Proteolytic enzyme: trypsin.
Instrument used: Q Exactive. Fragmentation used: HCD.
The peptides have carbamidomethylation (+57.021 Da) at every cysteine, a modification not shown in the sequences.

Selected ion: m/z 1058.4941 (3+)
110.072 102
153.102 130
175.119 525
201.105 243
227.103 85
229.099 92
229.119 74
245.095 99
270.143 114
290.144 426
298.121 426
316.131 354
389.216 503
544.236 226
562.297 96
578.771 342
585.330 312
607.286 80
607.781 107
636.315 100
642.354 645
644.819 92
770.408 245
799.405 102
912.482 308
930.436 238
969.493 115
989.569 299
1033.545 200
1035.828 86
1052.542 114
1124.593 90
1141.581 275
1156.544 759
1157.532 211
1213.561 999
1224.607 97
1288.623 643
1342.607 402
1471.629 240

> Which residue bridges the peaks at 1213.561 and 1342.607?
gap=129.046; residue=glutamate (E); residue mass=129.043

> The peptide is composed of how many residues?
29 amino acid residues.

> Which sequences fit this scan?
TSVVFHQLGTAM[Oxidation]PMSVEEGPECQGPVVDR
ID confidence: 98%

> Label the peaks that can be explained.
imm. H (110.072), y1 (175.119), internal PM-CO (201.105), internal PE (227.103), internal PM (229.099), internal VE (229.119), internal M[Oxidation]P (245.095), b3-H2O (270.143), y2 (290.144), internal AM[Oxidation]P (316.131), y3 (389.216), b11-H2O++ (562.297), y10++ (578.771), y5 (585.330), y11++ (607.286), b12-NH3++ (636.315), y6 (642.354), b12++ (644.819), y7 (770.408), b7 (799.405), b8 (912.482), y8 (930.436), b9 (969.493), b10-H2O (1052.542), b11-NH3 (1124.593), b11 (1141.581), y10 (1156.544), y11 (1213.561), b12 (1288.623), y12 (1342.607), y13 (1471.629)